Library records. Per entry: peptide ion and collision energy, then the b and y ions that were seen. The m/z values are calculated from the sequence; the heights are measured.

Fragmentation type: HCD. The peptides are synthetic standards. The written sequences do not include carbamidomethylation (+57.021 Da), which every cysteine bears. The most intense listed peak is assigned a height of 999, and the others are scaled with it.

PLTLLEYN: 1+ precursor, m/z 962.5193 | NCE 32
211.1441 -- 420 = b2 | 296.1241 -- 140 = y2
312.1918 -- 999 = b3 | 425.2758 -- 549 = b4
538.3599 -- 240 = b5 | 667.4025 -- 390 = b6

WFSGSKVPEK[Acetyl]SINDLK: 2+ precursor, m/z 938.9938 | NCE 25
260.1969 -- 250 = y2 | 334.1550 -- 30 = b2
375.2238 -- 20 = y3 | 489.2667 -- 100 = y4
565.2405 -- 20 = b5 | 689.3828 -- 30 = y6
693.3355 -- 170 = b6 | 772.4199 -- 360 = y14++
792.4039 -- 699 = b7 | 809.3990 -- 130 = b14++
845.9542 -- 90 = y15++ | 859.4883 -- 30 = y7
865.9410 -- 130 = b15++ | 1018.4993 -- 30 = b9
1085.5837 -- 999 = y9 | 1184.6521 -- 230 = y10
1188.6047 -- 40 = b10 | 1388.7208 -- 30 = b12
1543.8326 -- 80 = y14 | 1617.7908 -- 130 = b14

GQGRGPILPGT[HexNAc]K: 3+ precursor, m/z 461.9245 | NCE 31
147.1128 -- 160 = y1 | 226.1236 -- 20 = y2++
277.1457 -- 10 = b6++ | 303.1607 -- 40 = y4++
333.6877 -- 30 = b7++ | 390.2298 -- 20 = b8++
399.2099 -- 90 = b4 | 438.7561 -- 30 = b9++
456.2314 -- 30 = b5 | 467.2669 -- 30 = b10++
553.2841 -- 20 = b6 | 605.3141 -- 170 = y4
666.3682 -- 529 = b7 | 779.4523 -- 999 = b8
933.5265 -- 90 = b10

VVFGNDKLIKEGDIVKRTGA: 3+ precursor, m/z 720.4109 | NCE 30
199.1441 -- 370 = b2 | 346.2125 -- 16 = b3
372.7400 -- 32 = y7++ | 404.2252 -- 48 = y4
458.7642 -- 64 = y9++ | 523.2855 -- 81 = y10++
532.3202 -- 64 = y5 | 587.3329 -- 81 = y11++
622.3559 -- 32 = b11++ | 631.3886 -- 129 = y6
643.8750 -- 48 = y12++ | 700.4170 -- 64 = y13++
708.3801 -- 48 = b13++ | 744.4727 -- 113 = y7
760.3988 -- 16 = b7 | 764.4645 -- 129 = y14++
821.9780 -- 64 = y15++ | 859.4996 -- 32 = y8
873.4828 -- 48 = b8 | 878.9995 -- 48 = y16++
907.5101 -- 322 = y17++ | 916.5211 -- 145 = y9
981.0444 -- 999 = y18++ | 986.5670 -- 48 = b9
1030.5786 -- 81 = y19++ | 1045.5636 -- 113 = y10
1173.6586 -- 64 = y11 | 1286.7427 -- 32 = y12
1399.8268 -- 16 = y13

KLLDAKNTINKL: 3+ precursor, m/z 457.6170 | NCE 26
132.1019 -- 200 = y1 | 242.1863 -- 82 = b2
260.1969 -- 141 = y2 | 335.2183 -- 24 = b6++
351.7109 -- 35 = y6++ | 355.2704 -- 71 = b3
374.2398 -- 212 = y3 | 392.2398 -- 71 = b7++
415.7584 -- 35 = y7++ | 442.7636 -- 188 = b8++
451.2769 -- 999 = y8++ | 470.2973 -- 576 = b4
487.3239 -- 188 = y4 | 499.3057 -- 35 = b9++
508.7904 -- 212 = y9++ | 541.3344 -- 212 = b5
556.3271 -- 153 = b10++ | 565.3324 -- 764 = y10++
588.3715 -- 317 = y5 | 620.3746 -- 200 = b11++
621.8745 -- 752 = y11++ | 669.4294 -- 247 = b6
702.4145 -- 411 = y6 | 830.5094 -- 24 = y7
884.5200 -- 24 = b8 | 901.5466 -- 24 = y8
997.6041 -- 24 = b9 | 1016.5735 -- 82 = y9
1111.6470 -- 24 = b10

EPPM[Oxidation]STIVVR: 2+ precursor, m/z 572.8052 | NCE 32
175.1190 -- 240 = y1 | 227.1026 -- 60 = b2
274.1874 -- 150 = y2 | 373.2558 -- 250 = y3
459.7575 -- 999 = y8++ | 486.3398 -- 190 = y4
508.2839 -- 340 = y9++ | 587.3875 -- 260 = y5
674.4196 -- 689 = y6 | 821.4550 -- 230 = y7
918.5077 -- 709 = y8

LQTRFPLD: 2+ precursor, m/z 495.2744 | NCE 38
134.0448 -- 100 = y1 | 242.1499 -- 160 = b2
247.1288 -- 30 = y2 | 250.1530 -- 50 = b4++
323.6872 -- 100 = b5++ | 344.1816 -- 270 = y3
372.2136 -- 30 = b6++ | 491.2500 -- 110 = y4
499.2987 -- 380 = b4 | 646.3671 -- 529 = b5
647.3511 -- 260 = y5 | 743.4199 -- 90 = b6
748.3988 -- 999 = y6 | 876.4574 -- 390 = y7

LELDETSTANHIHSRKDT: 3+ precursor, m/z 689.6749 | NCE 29
243.1339 -- 779 = b2 | 356.2180 -- 60 = b3
471.2449 -- 20 = b4 | 497.2649 -- 30 = y8++
554.2863 -- 20 = y9++ | 589.8049 -- 30 = y10++
606.3206 -- 70 = y5 | 640.3287 -- 50 = y11++
683.8447 -- 160 = y12++ | 734.3686 -- 200 = y13++
743.3795 -- 110 = y6 | 798.8899 -- 250 = y14++
856.4033 -- 589 = y15++ | 912.9454 -- 999 = y16++
977.4667 -- 240 = y17++ | 993.5225 -- 20 = y8

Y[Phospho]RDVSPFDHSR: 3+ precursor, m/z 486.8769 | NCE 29
175.1190 -- 90 = y1 | 200.1086 -- 150 = y3++
257.6221 -- 100 = y4++ | 262.1510 -- 160 = y2
331.1562 -- 40 = y5++ | 351.1364 -- 230 = b5++
379.6826 -- 999 = y6++ | 399.2099 -- 659 = y3
399.6628 -- 140 = b6++ | 423.1987 -- 150 = y7++
472.7329 -- 20 = y8++ | 514.2368 -- 879 = y4
515.1650 -- 390 = b3 | 614.2334 -- 509 = b4
661.3052 -- 609 = y5 | 701.2654 -- 959 = b5
758.3580 -- 689 = y6 | 845.3900 -- 40 = y7
945.3866 -- 50 = b7 | 1060.4136 -- 130 = b8

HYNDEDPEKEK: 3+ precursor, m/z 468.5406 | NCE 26
147.1128 -- 50 = y1 | 202.6288 -- 20 = y3++
276.1554 -- 30 = y2 | 301.1295 -- 130 = b2
315.6765 -- 999 = y5++ | 330.1246 -- 40 = b5++
373.1900 -- 160 = y6++ | 387.6381 -- 10 = b6++
404.2504 -- 60 = y3 | 415.1725 -- 60 = b3
437.7113 -- 90 = y7++ | 530.1994 -- 440 = b4
533.2930 -- 80 = y4 | 552.2462 -- 50 = y9++
629.2546 -- 60 = b10++ | 630.3457 -- 450 = y5
633.7779 -- 100 = y10++ | 659.2420 -- 230 = b5
745.3727 -- 90 = y6 | 774.2689 -- 380 = b6
1000.3643 -- 20 = b8

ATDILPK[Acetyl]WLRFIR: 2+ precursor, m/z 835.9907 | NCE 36
175.1190 -- 420 = y1 | 288.1190 -- 829 = b3
401.2031 -- 340 = b4 | 435.2714 -- 100 = y3
579.3508 -- 450 = y8++ | 591.3726 -- 30 = y4
635.8928 -- 190 = y9++ | 692.4348 -- 999 = y10++
749.9483 -- 40 = y11++ | 800.4721 -- 30 = y12++
1157.6942 -- 450 = y8 | 1236.7100 -- 30 = b10
1270.7783 -- 50 = y9

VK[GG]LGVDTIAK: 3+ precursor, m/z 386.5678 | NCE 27
147.1128 -- 370 = y1 | 216.6445 -- 50 = y4++
218.1499 -- 559 = y2 | 331.2340 -- 320 = y3
342.2136 -- 130 = b2 | 408.7449 -- 70 = y8++
432.2816 -- 380 = y4 | 455.2976 -- 110 = b3
512.3191 -- 450 = b4 | 529.8138 -- 90 = y9++
547.3086 -- 999 = y5 | 611.3875 -- 130 = b5
646.3770 -- 150 = y6 | 703.3985 -- 450 = y7
726.4145 -- 80 = b6 | 816.4825 -- 200 = y8
827.4622 -- 60 = b7

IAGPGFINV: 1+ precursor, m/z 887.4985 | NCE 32
185.1284 -- 20 = b2 | 232.1292 -- 170 = y2
242.1499 -- 70 = b3 | 339.2027 -- 240 = b4
345.2133 -- 100 = y3 | 396.2242 -- 70 = b5
492.2816 -- 30 = y4 | 543.2925 -- 999 = b6
646.3559 -- 549 = y6 | 656.3766 -- 280 = b7
703.3774 -- 490 = y7 | 770.4196 -- 90 = b8
774.4145 -- 70 = y8

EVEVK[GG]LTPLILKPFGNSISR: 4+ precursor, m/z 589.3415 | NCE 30
175.1190 -- 30 = y1 | 229.1183 -- 110 = b2
262.1510 -- 40 = y2 | 358.1609 -- 50 = b3
375.2350 -- 30 = y3 | 462.2671 -- 40 = y4
481.2890 -- 549 = y13+++ | 503.2774 -- 170 = y9++
514.9716 -- 60 = y14+++ | 559.8195 -- 120 = y10++
576.3100 -- 30 = y5 | 616.3615 -- 390 = y11++
666.4017 -- 20 = y17+++ | 672.9036 -- 280 = y12++
698.4050 -- 10 = b18+++ | 709.4159 -- 10 = y18+++
721.4299 -- 999 = y13++ | 771.9537 -- 110 = y14++
780.3999 -- 40 = y7 | 812.4512 -- 30 = b6
828.4958 -- 60 = y15++ | 877.4526 -- 899 = y8
913.4989 -- 40 = b7 | 1005.5476 -- 110 = y9
1118.6317 -- 80 = y10 | 1231.7157 -- 20 = y11